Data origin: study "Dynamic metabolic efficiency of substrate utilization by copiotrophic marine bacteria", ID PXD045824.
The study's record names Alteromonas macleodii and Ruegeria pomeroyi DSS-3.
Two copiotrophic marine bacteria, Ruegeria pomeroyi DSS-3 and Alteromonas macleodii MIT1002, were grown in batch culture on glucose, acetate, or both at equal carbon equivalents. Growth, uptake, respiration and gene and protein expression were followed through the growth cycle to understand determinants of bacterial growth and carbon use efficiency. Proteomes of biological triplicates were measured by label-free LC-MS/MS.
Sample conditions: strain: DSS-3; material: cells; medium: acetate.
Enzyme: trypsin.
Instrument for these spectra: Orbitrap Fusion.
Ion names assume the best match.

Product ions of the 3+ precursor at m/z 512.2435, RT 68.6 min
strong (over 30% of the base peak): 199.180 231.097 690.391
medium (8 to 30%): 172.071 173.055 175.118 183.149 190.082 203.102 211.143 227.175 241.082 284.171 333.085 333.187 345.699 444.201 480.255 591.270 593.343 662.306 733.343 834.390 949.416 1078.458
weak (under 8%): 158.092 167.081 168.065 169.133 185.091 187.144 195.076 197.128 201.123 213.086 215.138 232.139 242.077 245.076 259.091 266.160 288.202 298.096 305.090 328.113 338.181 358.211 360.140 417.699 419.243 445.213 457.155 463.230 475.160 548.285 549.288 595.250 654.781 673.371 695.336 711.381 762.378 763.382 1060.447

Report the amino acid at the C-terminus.
The residue is lysine (K).

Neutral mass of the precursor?
Multiplying (m/z − 1.00728) by 3 gives a neutral mass of 1533.709 Da.

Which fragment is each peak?
284.17 is y2 +HK; 444.20 is y3 +C(+57.02); 591.27 is y4 +F; 662.31 is y5 +A; 733.34 is y6 +A; 834.39 is y7 +T; 417.70 is y7^2; 949.42 is y8 +D; 1078.46 is y9 +E; 654.78 is y11^2 +TE; 227.18 is b2 +LL; 266.16 is y2-H2O; 1060.45 is y9-H2O; 595.25 is y10-H2O^2; 199.18 is a2; 360.14 is internal TEE

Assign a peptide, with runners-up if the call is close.
1. LLTEEDTAAFC(+57.02)HK: very strong, 99%